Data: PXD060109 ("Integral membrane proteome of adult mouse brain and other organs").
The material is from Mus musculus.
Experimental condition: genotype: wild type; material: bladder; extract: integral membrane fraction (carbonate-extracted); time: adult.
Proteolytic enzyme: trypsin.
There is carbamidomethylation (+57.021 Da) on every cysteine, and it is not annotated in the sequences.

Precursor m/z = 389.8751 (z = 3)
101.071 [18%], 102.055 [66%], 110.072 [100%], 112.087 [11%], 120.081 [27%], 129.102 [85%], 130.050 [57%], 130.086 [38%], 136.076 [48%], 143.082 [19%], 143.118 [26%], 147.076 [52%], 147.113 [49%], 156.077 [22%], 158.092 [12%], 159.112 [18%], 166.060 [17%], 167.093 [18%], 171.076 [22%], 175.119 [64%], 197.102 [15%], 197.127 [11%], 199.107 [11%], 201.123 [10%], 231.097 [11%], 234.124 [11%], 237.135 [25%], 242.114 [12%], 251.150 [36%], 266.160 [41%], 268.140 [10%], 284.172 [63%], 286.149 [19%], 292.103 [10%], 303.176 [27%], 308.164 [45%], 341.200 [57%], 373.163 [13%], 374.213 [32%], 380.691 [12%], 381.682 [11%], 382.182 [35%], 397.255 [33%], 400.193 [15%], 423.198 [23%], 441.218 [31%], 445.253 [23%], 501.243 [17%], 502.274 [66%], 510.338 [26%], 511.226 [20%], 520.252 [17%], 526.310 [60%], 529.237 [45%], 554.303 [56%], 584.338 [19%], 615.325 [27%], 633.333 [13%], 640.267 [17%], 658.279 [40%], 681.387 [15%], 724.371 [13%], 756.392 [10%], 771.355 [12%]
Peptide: ERNEELIHK
Reliability: very high
Runners-up: none
Modifications: none
Molecular formula: C49H82N16O17
Monoisotopic mass: 1166.6044 Da
Matched intensity: 39%
Protein: Lysophospholipase D GDPD3 (Gdpd3, Q99LY2)
Position in protein: 153-161
Protein's organism: Mus musculus
Measured neutral mass: 1166.603 Da
Peak assignments: [(102.055, "a1"), (110.072, "imm H"), (112.087, "imm R-17"), (129.102, "y1-18"), (130.086, "y1-17"), (147.113, "y1"), (266.160, "y2-18"), (268.140, "b2-18"), (284.172, "y2"), (286.149, "b2"), (382.182, "b3-18"), (397.255, "y3"), (400.193, "b3"), (501.243, "a4"), (510.338, "y4"), (511.226, "b4-18"), (529.237, "b4"), (640.267, "b5-18"), (658.279, "b5"), (771.355, "b6")]